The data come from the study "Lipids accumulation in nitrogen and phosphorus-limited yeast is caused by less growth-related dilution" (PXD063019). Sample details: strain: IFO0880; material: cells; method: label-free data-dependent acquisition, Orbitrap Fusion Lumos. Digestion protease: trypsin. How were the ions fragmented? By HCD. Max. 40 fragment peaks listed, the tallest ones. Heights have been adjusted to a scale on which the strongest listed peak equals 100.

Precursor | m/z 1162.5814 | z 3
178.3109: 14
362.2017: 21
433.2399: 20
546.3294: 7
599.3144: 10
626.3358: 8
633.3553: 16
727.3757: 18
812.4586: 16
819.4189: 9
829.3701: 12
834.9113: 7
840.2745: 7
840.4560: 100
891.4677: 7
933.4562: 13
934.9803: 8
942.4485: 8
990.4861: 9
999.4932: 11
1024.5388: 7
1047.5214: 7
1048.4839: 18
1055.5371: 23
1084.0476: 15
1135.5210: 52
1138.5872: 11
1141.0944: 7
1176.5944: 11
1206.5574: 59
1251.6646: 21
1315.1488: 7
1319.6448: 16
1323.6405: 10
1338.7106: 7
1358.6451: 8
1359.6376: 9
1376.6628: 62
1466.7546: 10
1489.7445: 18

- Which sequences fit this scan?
  RAELEQLPSNLSQSDLSQLGLASDNGESLASQK (confidence 0.99)

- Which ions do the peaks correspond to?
  y3 (362.2017), y4 (433.2399), y5 (546.3294), b5 (599.3144), b11++ (626.3358), y6 (633.3553), b6 (727.3757), a7 (812.4586), y8 (819.4189), b15++ (834.9113), b7 (840.4560), y9 (933.4562), b17++ (934.9803), b18-NH3++ (990.4861), b9 (1024.5388), y10 (1048.4839), b19++ (1055.5371), b20++ (1084.0476), y11 (1135.5210), b10 (1138.5872), y12 (1206.5574), b11 (1251.6646), y13 (1319.6448), y26++ (1323.6405), b12 (1338.7106), y14-H2O (1358.6451), y14-NH3 (1359.6376), y14 (1376.6628), b13 (1466.7546), y15 (1489.7445)

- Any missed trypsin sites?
  1 (after R1).

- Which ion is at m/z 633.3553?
  m/z 633.3553 corresponds to y6, i.e. the last 6 residues (SLASQK), charge 1+.

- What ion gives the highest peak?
  The annotation at m/z 840.4560 is b7, which stands for the first 7 residues (RAELEQL), charge 1+.

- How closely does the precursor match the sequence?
  m/z (calc) = 1162.5833; error = -1.7 ppm.